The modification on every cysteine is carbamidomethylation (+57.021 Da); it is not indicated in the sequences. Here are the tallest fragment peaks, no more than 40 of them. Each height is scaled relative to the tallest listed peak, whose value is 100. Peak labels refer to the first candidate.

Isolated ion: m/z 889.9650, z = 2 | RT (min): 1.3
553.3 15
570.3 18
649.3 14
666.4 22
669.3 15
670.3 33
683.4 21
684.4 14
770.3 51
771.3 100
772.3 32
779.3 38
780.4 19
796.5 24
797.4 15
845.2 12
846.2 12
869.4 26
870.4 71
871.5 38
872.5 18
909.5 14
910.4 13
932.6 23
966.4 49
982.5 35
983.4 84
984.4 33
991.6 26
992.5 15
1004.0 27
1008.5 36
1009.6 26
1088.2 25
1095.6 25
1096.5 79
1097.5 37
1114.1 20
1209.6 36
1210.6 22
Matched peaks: nothing assigned
Peptide call: unknown
Neutral mass: 1777.915 Da

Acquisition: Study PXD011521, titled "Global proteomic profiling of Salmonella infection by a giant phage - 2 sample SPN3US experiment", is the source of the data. The study profiles the proteome of Salmonella enterica serovar Typhimurium cells infected with the giant phage SPN3US. It compares them with an uninfected culture at 20 minutes post infection. Each sample's gel lane was cut into six slices that were analysed separately. enzyme=trypsin. Which instrument? LTQ Orbitrap Velos. The fragment scans are low resolution (about ±0.5 m/z).